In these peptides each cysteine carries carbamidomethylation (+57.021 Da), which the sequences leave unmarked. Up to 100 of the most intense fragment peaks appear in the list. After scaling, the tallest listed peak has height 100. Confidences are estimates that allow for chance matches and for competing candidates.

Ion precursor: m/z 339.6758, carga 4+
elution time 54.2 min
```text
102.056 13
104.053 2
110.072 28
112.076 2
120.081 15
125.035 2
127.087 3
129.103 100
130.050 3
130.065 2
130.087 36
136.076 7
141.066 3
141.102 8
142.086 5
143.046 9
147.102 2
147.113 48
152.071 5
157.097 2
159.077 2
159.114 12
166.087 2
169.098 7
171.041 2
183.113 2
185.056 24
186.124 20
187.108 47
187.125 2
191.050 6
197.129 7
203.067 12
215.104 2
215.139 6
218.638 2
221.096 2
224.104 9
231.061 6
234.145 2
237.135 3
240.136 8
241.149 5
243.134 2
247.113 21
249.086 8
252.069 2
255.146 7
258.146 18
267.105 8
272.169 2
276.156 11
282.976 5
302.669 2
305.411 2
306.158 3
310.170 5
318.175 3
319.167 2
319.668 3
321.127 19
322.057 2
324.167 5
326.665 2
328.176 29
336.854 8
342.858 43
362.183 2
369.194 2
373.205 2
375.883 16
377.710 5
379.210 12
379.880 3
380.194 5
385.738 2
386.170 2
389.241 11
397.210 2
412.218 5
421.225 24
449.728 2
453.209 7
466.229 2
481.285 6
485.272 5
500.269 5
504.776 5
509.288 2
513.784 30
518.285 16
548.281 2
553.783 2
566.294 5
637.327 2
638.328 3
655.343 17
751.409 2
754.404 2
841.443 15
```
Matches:
- DDVGKSVHELEK - 99%
Molecular formula: C57H94N16O22
Calculated mass: 1354.6729 Da
Precursor mass error: +0.9 ppm
Matched intensity: 69%
Backbone bonds with an ion: 10 of 11
Taxon: Homo sapiens
Order taken from the database: none
Peak annotations: 147.113 (y1), 276.156 (y2), 389.241 (y3), 518.285 (y4), 655.343 (y5), 328.176 (y5^2+), 754.404 (y6), 377.710 (y6^2+), 841.443 (y7), 421.225 (y7^2+), 485.272 (y8^2+), 513.784 (y9^2+), 342.858 (y9^3+), 375.883 (y10^3+), 231.061 (b2), 129.103 (y1-H2O), 130.087 (y1-NH3), 258.146 (y2-H2O), 500.269 (y4-H2O), 637.327 (y5-H2O), 319.167 (y5-H2O^2+), 369.194 (y6-NH3^2+), 412.218 (y7-H2O^2+), 504.776 (y9-H2O^2+), 203.067 (a2), 157.097 (internal VG), 159.114 (internal SV-CO), 169.098 (internal SV-H2O), 186.124 (internal GK), 187.108 (internal SV), 215.104 (internal DV), 215.139 (internal EL-CO), 237.135 (internal VH), 243.134 (internal EL), 306.158 (internal SVH-H2O), 324.167 (internal SVH), 362.183 (internal HEL-H2O), 380.194 (internal HEL), 453.209 (internal SVHE), 102.056 (imm(E)), 110.072 (imm(H)), 187.125 (internal GK isotope)

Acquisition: The sample derives from Homo sapiens. Experimental condition: material: colorectal tissue, microdissected cells (FFPE); clinical group: adenoma. Digested with trypsin. Fragmentation: HCD.